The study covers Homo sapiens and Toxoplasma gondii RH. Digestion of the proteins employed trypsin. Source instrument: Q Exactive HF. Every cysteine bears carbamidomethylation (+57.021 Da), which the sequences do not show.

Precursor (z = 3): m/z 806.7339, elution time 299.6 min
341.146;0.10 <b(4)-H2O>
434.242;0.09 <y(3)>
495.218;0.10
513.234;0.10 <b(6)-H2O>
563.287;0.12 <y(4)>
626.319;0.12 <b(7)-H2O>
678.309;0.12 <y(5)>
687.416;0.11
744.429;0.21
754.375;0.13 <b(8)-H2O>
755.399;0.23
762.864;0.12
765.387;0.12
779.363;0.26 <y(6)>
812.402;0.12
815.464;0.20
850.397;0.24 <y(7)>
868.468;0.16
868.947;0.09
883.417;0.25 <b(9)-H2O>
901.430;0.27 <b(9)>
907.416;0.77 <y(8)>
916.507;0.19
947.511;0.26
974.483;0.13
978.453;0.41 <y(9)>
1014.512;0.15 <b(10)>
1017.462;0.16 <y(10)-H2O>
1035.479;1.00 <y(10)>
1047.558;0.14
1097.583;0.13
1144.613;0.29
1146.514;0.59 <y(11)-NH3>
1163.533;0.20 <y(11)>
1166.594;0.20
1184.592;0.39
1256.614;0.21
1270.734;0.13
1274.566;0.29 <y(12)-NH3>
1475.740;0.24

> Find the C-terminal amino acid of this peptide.
Lysine, K.

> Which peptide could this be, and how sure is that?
{"ESAATALQELLQQGAGATDEWTK": "99%"}

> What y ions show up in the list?
y3, y4, y5, y6, y7, y8, y9, y10 and y11.

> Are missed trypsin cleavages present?
No site was missed.

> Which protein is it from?
ATP synthase (TGVEG_226000, B6KEJ0, Toxoplasma gondii), residues 143 to 165.

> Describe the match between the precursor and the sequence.
Against the calculated m/z of 806.7310, the error is +3.6 ppm.